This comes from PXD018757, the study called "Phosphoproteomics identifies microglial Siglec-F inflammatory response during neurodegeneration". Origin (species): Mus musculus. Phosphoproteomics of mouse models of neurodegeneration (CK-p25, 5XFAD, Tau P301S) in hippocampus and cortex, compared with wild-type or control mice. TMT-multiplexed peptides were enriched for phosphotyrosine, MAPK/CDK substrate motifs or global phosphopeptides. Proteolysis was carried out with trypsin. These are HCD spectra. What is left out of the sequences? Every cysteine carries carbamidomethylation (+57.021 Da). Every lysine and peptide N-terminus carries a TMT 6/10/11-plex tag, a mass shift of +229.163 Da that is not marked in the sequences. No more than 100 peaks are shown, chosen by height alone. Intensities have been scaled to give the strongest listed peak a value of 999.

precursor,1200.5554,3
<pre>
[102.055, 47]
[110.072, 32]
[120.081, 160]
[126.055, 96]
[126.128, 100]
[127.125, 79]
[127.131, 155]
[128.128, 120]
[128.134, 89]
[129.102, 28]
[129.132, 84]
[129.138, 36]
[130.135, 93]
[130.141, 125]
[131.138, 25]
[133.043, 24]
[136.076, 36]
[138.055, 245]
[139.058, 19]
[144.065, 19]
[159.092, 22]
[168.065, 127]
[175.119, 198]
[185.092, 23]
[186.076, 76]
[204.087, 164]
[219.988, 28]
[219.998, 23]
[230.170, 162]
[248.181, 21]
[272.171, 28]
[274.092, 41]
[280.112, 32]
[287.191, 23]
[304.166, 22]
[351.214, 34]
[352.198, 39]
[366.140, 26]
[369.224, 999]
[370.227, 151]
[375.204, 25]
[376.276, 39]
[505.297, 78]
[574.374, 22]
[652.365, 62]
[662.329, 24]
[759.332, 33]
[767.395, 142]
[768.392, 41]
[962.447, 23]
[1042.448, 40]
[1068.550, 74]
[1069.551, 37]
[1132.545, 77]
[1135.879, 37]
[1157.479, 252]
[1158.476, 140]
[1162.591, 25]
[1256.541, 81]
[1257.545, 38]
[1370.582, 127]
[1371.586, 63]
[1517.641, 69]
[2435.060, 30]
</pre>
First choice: GFAFDCDDVNFTTDNLCFVGLMSM(ox)IDPPR (0.55) / GFAFDCDDVNFTTDNLCFVGLM(ox)SMIDPPR (0.40)
From protein: Sodium/potassium-transporting ATPase subunit alpha-3 (Atp1a3, Q6PIC6) | Position in protein: 558-586 | Protein's organism: Mus musculus | Observed mass: 3598.644 Da
Annotated peaks (top candidate): 120.081 is imm F | 126.128 is reporter | 127.125 is reporter | 127.131 is reporter | 128.128 is reporter | 128.134 is reporter | 129.132 is reporter | 129.138 is reporter | 130.135 is reporter | 130.141 is reporter | 131.138 is reporter | 133.043 is imm C(cam) | 175.119 is y1 | 230.170 is tag ion | 272.171 is y2 | 287.191 is b1 | 304.166 is int FVG | 351.214 is y3-H2O | 352.198 is y3-NH3 | 369.224 is y3 | 370.227 is y3 13C | 505.297 is b3 | 652.365 is b4 | 767.395 is b5 | 768.392 is b5 13C | 962.447 is y8 | 1042.448 is b7 | 1068.550 is y10-CH4SO | 1069.551 is y10-CH4SO 13C | 1132.545 is y10 | 1157.479 is b8 | 1158.476 is b8 13C | 1256.541 is b9 | 1257.545 is b9 13C | 1370.582 is b10 | 1371.586 is b10 13C | 1517.641 is b11